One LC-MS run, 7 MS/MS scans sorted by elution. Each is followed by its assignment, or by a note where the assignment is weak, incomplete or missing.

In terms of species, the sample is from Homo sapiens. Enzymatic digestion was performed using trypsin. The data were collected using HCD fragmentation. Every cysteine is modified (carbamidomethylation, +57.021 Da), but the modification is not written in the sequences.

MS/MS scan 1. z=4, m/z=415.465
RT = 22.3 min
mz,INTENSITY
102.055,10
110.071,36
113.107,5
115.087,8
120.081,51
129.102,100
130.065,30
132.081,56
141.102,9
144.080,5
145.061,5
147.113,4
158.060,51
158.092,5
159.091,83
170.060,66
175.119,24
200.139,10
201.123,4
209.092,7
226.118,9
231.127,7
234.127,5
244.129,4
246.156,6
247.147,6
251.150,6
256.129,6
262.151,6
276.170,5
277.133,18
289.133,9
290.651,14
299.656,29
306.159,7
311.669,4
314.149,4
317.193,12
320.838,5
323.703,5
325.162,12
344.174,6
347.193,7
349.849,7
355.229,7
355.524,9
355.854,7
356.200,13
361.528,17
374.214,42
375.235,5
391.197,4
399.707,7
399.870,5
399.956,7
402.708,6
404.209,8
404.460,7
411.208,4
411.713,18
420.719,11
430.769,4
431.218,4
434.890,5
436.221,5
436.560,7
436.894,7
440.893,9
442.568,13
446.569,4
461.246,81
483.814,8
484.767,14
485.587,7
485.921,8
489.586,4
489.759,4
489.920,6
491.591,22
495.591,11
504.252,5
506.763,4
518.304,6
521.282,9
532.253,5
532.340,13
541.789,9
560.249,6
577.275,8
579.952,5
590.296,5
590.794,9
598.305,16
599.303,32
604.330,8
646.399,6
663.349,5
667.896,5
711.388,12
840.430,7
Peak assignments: y1 +R = 175.119, y2 +A = 246.156, y3 +A = 317.193, y4 +G = 374.214, y5 +S = 461.246, y5++ = 231.127, y6 +H = 598.305, y6++ = 299.656, y7 +L = 711.388, y7++ = 356.200, y8 +E = 840.430, y8++ = 420.719, y9++ +K = 484.767, y10++ +N = 541.789, y10+++ = 361.528, y11++ +D = 599.303, y11+++ = 399.870, y12++ +K = 663.349, y12+++ = 442.568, y13+++ +F = 491.591, b4 = 577.275, y1-NH3 = 158.092, y6-H2O++ = 290.651, y7-H2O++ = 347.193, y8-H2O++ = 411.713, y11-H2O++ = 590.296, b4-NH3 = 560.249, b9-H2O++ = 590.794, a2 = 306.159, p-NH3++++ = 411.208, internal SG = 145.061, internal KD = 244.129, internal LH = 251.150, internal FK = 276.170, internal FKD = 391.197, E immonium = 102.055, H immonium = 110.071, F immonium = 120.081, W immonium = 159.091
Rank 1: WFKDNKELHSGAAR (almost certain, 99%)
Bonds covered: 13 of 13
Species: Homo sapiens

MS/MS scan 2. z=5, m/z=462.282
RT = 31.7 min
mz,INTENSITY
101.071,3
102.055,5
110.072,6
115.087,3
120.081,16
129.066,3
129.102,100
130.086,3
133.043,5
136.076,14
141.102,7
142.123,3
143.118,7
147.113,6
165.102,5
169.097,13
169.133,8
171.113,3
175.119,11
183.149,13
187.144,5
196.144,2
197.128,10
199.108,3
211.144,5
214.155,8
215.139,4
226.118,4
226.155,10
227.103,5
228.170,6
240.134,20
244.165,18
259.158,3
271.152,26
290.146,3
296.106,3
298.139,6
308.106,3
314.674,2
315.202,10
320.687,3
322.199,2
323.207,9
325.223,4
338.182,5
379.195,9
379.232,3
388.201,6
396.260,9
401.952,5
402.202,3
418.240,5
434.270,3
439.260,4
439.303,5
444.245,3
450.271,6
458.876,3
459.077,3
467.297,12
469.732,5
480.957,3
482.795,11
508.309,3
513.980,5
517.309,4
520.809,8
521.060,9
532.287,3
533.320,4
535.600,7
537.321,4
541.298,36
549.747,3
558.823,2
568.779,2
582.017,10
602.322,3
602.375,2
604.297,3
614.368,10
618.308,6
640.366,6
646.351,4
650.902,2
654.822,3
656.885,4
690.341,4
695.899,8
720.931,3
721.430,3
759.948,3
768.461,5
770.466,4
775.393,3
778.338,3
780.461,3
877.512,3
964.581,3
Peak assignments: y1 +K = 147.113, y2 +P = 244.165, y3 +A = 315.202, y4 +E = 444.245, y5 +P = 541.298, y5++ = 271.152, y6 +V = 640.366, y6++ = 320.687, y7 +K = 768.461, y8++ +V = 434.270, y9 +P = 964.581, y9++ = 482.795, y9+++ = 322.199, y10++ +T = 533.320, y13++ +PEV = 695.899, y14++ +K = 759.948, y16+++ +PK = 582.017, y17+++ +P = 614.368, b2 +KV = 228.170, b3 +P = 325.223, b4 +A = 396.260, b5 +A = 467.297, b14++ = 720.931, b14+++ = 480.957, b15++ +V = 770.466, b15+++ = 513.980, y1-H2O = 129.102, y1-NH3 = 130.086, y2-H2O = 226.155, b2-NH3 = 211.144, b4-NH3 = 379.232, b5-NH3 = 450.271, a5 = 439.303, p-NH3^5 = 458.876, internal PAA = 240.134, internal PEA = 298.139, internal PPK = 323.207, E immonium = 102.055, p-NH3^5 isotope = 459.077, b14++ isotope = 721.430
Rank 1: KVPAAPPKKPEVTPVKVPEAPK (almost certain, 99%)
Bonds covered: 17 of 21
Species: Homo sapiens

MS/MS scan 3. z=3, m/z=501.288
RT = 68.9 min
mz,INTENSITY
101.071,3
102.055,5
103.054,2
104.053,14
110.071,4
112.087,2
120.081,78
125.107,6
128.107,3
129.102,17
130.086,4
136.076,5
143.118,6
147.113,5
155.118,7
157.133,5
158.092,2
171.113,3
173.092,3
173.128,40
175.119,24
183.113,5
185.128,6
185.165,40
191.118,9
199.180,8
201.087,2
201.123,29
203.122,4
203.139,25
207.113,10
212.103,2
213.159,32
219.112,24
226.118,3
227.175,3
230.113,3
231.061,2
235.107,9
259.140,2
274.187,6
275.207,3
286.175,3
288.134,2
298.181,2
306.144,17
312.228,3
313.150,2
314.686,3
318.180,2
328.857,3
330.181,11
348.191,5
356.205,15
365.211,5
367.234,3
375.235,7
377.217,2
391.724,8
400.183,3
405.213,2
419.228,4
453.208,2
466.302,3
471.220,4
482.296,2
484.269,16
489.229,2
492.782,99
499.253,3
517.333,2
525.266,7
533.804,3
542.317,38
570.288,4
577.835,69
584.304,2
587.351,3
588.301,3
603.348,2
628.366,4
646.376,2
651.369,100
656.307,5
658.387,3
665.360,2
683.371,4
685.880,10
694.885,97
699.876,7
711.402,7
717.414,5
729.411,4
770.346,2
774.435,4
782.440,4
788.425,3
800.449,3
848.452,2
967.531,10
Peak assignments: y1 +R = 175.119, y3 +VT = 375.235, y5 +VE = 603.348, y8++ +PQR = 492.782, y9++ +V = 542.317, y10++ +A = 577.835, y11++ +F = 651.369, y12++ +S = 694.885, b2 +LS = 201.123, b3 +F = 348.191, b4 +A = 419.228, y1-NH3 = 158.092, y2-NH3 = 259.140, y8-NH3 = 967.531, y8-NH3++ = 484.269, y9-NH3++ = 533.804, y12-H2O++ = 685.880, b2-H2O = 183.113, b3-H2O = 330.181, a2 = 173.128, internal AV-CO = 143.118, internal AV = 171.113, internal FA-CO = 191.118, internal SF-CO = 207.113, internal FA = 219.112, internal PQ = 226.118, internal SF = 235.107, internal SFA-H2O = 288.134, internal SFA = 306.144, internal FAV = 318.180, internal SFAV = 405.213, Q immonium = 101.071, E immonium = 102.055, R-NH3 immonium = 112.087, F immonium = 120.081
Rank 1: LSFAVPQRVEVTR (almost certain, 99%)
Bonds covered: 8 of 12
Species: Homo sapiens

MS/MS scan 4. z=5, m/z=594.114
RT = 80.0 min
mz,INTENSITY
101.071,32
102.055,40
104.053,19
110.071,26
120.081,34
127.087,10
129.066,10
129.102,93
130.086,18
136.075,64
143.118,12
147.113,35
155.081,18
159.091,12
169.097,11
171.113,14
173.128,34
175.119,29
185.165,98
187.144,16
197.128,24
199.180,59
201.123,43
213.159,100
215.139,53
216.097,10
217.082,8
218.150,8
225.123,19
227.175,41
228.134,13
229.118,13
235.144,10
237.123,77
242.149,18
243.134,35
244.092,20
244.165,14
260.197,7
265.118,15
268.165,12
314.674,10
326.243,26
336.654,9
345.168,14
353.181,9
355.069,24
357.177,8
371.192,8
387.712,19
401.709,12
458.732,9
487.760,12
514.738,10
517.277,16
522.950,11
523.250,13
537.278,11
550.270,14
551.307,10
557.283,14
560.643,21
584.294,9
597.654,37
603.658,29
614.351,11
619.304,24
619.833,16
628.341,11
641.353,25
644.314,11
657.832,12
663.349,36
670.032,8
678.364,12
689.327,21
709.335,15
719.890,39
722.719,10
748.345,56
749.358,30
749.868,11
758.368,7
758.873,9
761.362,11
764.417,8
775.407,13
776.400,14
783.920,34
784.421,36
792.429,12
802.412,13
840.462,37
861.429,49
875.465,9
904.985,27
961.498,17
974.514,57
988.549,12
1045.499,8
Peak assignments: y1 +K = 147.113, y2 +L = 260.197, y10++ = 551.307, y11++ +H = 619.833, y12++ +S = 663.349, y13++ +L = 719.890, y14++ +Q = 783.920, y14+++ = 522.950, y15++ +I = 840.462, y15+++ = 560.643, y16++ +E = 904.985, y16+++ = 603.658, y17+++ +I = 641.353, b2++ +KK = 129.102, b3+++ +M = 130.086, b4 +E = 517.277, b6 +GD = 689.327, b6++ = 345.168, b7 +L = 802.412, b7++ = 401.709, b8++ +N = 458.732, b9 +E = 1045.499, b9++ = 523.250, b11++ +IE = 644.314, y6-H2O = 614.351, y14-NH3++ = 775.407, b6-NH3++ = 336.654, b9-NH3++ = 514.738, internal EIQ-H2O = 353.181, internal LNE = 357.177, internal EIQ = 371.192, Q immonium = 101.071, E immonium = 102.055, M immonium = 104.053, H immonium = 110.071, y14++ isotope = 784.421
Rank 1: KKMEGDLNEIEIQLSHANRQAAETLK (almost certain, 99%)
Bonds covered: 16 of 25
Species: Homo sapiens

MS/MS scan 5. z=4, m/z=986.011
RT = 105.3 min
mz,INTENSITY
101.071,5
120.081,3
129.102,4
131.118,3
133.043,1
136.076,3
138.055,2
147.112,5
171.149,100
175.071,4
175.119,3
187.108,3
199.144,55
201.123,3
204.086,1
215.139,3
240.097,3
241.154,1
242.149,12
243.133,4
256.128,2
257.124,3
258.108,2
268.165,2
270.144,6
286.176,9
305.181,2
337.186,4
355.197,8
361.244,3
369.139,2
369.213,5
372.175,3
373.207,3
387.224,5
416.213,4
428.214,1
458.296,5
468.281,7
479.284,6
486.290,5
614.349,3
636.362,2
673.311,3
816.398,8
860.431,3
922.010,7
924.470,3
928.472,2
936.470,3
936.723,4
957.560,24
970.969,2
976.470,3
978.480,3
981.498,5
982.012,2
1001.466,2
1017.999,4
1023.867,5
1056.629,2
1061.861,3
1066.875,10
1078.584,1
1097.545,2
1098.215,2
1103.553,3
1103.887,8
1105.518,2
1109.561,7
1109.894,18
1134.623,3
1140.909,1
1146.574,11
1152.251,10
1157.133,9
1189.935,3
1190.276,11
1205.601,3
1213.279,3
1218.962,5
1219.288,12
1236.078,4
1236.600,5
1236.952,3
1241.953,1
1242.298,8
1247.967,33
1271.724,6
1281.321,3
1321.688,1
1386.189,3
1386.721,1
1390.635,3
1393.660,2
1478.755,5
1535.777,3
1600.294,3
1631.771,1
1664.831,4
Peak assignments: y1 +K = 147.112, y3 +TL = 361.244, y8 = 957.560, y8++ = 479.284, y9 +V = 1056.629, y11 +SQ = 1271.724, y11++ = 636.362, y19++ = 1134.623, y24++ = 1478.755, y25+++ +I = 1023.867, y26+++ +E = 1066.875, y27+++ +Q = 1109.561, y28+++ +Q = 1152.251, y29+++ +L = 1189.935, y30+++ +S = 1218.962, y31+++ +S = 1247.967, b2 +VV = 199.144, b3 +S = 286.176, b4 +S = 373.207, b5 +L = 486.290, b6 +Q = 614.349, y1-H2O = 129.102, b3-H2O = 268.165, b4-H2O = 355.197, b5-H2O = 468.281, a2 = 171.149, a5 = 458.296, p-NH3++++ = 981.498, internal SS = 175.071, internal VS = 187.108, internal SL = 201.123, internal TL = 215.139, internal QE-H2O = 240.097, internal LQ = 242.149, internal EI = 243.133, internal QQ = 257.124, internal QE = 258.108, internal VSSL = 387.224, internal SSLQ = 416.213, Q immonium = 101.071, y27+++ isotope = 1109.894, y29+++ isotope = 1190.276, y30+++ isotope = 1219.288
Rank 1: VVSSLQQEIWEEEDLNRKEIQDSQVPLEKETLK picked at isotope +1 (about even, 45%); alternatively VVSSLQQEIWEEEDLN(deam)RKEIQDSQVPLEKETLK (less likely, 25%); alternatively VVSSLQQEIWEEEDLNRKEIQ(deam)DSQVPLEKETLK (less likely, 15%)
Species: Homo sapiens

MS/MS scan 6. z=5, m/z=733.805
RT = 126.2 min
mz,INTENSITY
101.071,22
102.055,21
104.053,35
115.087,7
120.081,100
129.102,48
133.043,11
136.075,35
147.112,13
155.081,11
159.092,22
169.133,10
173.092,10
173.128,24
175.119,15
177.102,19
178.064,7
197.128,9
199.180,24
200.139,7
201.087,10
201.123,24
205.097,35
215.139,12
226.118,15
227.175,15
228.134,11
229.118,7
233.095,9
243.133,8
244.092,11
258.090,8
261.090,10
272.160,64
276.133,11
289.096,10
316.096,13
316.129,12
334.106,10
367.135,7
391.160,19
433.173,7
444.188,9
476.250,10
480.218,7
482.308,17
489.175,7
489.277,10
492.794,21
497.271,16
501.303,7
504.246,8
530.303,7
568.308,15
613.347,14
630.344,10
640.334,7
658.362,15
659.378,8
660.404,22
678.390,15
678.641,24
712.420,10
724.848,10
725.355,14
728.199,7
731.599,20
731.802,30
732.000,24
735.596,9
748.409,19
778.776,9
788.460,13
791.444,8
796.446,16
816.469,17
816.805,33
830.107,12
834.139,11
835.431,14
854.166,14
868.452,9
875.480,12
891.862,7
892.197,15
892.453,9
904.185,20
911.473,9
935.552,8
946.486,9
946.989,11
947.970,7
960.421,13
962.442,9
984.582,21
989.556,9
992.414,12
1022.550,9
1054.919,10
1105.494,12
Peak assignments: y1 +K = 147.112, y6 = 660.404, y7 +Q = 788.460, y9 +PV = 984.582, y9++ = 492.794, y17++ = 989.556, y20+++ +IDK = 778.776, y21+++ +I = 816.469, y22+++ +I = 854.166, y23+++ +L = 891.862, b2 +FG = 205.097, b3 +A = 276.133, b4 +D = 391.160, b5 +I = 504.246, b9 = 992.414, b10 +L = 1105.494, y1-H2O = 129.102, b15-H2O++ = 835.431, a2 = 177.102, a5 = 476.250, internal GAD = 244.092, internal SAI = 272.160, internal CQAE = 489.175, Q immonium = 101.071, E immonium = 102.055, F immonium = 120.081, C(cam) immonium = 133.043, y21+++ isotope = 816.805, y23+++ isotope = 892.197
Rank 1: FGADICQAELIIIDKPHFIKELEPVQSAINKK (highly likely, 90%)
Bonds covered: 13 of 31
Species: Homo sapiens
Further peaks fit a co-eluting peptide: WEQFYVMPLPR, 2+, precursor 733.37. Ions: y1 = 175.119, b2 = 316.129, b3 = 444.188, y4 = 482.308, y5 = 613.347, y6 = 712.420, y7 = 875.480, y8 = 1022.550

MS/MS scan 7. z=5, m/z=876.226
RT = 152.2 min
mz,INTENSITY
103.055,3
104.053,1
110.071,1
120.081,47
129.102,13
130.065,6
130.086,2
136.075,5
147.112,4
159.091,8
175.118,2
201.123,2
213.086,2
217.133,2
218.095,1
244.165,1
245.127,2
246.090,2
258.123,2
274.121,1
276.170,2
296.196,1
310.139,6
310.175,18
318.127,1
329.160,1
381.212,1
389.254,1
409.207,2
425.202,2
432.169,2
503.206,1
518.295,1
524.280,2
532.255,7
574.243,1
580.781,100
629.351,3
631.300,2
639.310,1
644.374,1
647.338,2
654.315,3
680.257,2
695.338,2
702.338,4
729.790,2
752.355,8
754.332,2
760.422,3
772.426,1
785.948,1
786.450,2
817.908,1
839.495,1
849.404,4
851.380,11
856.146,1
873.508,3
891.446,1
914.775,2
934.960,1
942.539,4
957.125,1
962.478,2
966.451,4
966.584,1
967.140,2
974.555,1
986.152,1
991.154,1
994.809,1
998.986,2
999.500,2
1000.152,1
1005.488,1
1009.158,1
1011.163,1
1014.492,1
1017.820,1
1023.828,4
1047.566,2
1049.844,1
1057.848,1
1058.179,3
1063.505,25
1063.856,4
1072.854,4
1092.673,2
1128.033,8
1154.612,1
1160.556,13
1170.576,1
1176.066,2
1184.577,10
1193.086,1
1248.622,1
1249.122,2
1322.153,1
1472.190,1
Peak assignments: y1 +K = 147.112, y2 +Y = 310.175, y3 +D = 425.202, y6 +GNV = 695.338, y7 +G = 752.355, y9 +DV = 966.451, y10 +P = 1063.505, y10++ = 532.255, y11 +P = 1160.556, y11++ = 580.781, y12++ +F = 654.315, b2 +KF = 276.170, b3 +L = 389.254, b4 +E = 518.295, b5 +E = 647.338, b6 +L = 760.422, b7 +L = 873.508, b8 +T = 974.555, b13++ = 817.908, b14++ +F = 891.446, b15++ +S = 934.960, b16++ +Q = 998.986, b18++ +EE = 1128.033, b19++ +I = 1184.577, b20++ +K = 1248.622, b24+++ = 1000.152, b25+++ +A = 1023.828, b26+++ +F = 1072.854, y1-H2O = 129.102, y1-NH3 = 130.086, b19-NH3++ = 1176.066, internal PD = 213.086, internal FP-CO = 217.133, internal NM-CO = 218.095, internal FP = 245.127, internal NM = 246.090, internal WA = 258.123, internal PPD = 310.139, internal MW = 318.127, internal WAA = 329.160, internal PPDV = 409.207, internal NMW = 432.169, internal NMWA = 503.206, M immonium = 104.053, F immonium = 120.081, Y immonium = 136.075, W immonium = 159.091, b20++ isotope = 1249.122
Rank 1: KFLEELLTTQCDRFSQEEIKNMWAAFPPDVGGNVDYK picked at isotope +1 (more likely than not, 80%); alternatively KFLEELLTTQCDRFSQEEIKN(deam)MWAAFPPDVGGNVDYK (less likely, 10%)
Species: Homo sapiens